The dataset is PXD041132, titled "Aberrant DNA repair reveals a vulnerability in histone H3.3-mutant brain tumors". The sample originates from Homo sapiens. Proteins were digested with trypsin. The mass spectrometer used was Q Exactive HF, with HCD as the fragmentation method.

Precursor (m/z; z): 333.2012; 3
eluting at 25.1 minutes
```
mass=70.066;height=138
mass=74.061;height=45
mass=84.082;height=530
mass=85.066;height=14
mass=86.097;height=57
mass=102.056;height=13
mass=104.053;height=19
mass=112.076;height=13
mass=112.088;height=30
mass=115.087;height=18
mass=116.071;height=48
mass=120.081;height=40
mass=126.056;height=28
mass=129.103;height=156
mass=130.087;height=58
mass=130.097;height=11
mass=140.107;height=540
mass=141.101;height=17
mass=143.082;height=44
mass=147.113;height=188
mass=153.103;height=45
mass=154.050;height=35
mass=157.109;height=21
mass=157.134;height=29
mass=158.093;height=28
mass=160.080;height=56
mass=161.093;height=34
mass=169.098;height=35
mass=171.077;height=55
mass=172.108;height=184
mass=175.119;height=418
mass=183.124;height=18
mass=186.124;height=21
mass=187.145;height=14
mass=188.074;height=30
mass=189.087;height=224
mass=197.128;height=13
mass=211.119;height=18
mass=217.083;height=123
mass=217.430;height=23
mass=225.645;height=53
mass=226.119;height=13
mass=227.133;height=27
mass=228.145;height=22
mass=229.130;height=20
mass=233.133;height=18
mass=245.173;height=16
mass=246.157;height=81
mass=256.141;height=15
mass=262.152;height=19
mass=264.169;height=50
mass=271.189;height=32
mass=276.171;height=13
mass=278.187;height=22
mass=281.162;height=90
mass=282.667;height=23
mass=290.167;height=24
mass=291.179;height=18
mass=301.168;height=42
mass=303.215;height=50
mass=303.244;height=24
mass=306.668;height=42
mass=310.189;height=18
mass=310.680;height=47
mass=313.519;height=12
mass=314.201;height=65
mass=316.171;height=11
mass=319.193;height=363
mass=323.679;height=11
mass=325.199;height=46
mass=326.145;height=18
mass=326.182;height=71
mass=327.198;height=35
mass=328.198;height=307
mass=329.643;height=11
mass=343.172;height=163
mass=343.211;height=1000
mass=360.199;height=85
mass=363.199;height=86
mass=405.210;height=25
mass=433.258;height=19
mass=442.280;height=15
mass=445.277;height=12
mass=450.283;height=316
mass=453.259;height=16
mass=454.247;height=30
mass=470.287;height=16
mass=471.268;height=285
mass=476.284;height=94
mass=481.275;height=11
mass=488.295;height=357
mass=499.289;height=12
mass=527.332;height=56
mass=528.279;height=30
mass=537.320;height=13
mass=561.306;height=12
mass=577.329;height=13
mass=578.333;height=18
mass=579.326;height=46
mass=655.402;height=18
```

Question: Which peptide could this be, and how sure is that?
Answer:
#1 RADKK(+56.03)PAR	0.90

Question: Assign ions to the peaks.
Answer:
| m/z | ion |
|---|---|
| 343.211 | y3 |
| 84.082 | imm K-NH3 |
| 175.119 | y1 |
| 319.193 | b5-H2O^2 |
| 328.198 | b5^2 |
| 471.268 | b4 |
| 172.108 | y3^2 |
| 343.172 | b3 |
| 70.066 | imm P |
| 246.157 | y2 |
| 326.182 | y3-NH3 |
| 527.332 | y4 |
| 264.169 | y4^2 |
| 325.199 | y3-H2O |
| 327.198 | prec-H2O^3 |
| 169.098 | int PA |
| 112.088 | imm R-NH3 |
| 158.093 | y1-NH3 |
| 227.133 | b4-H2O^2 |
| 228.145 | b2 |
| 157.109 | y1-H2O |
| 229.130 | y2-NH3 |
| 211.119 | b2-NH3 |
| 326.145 | b3-NH3 |
| 141.101 | int PA-CO |
| 453.259 | b4-H2O |
| 499.289 | int ADKK(+56.03) |

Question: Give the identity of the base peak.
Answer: m/z 343.211 represents y3, namely the last 3 residues (PAR), charge 1+.

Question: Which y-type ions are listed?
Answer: y1, y2, y3 and y4.

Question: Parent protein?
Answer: Histone H1.10 (H1-10, Q92522), residues 156 to 163.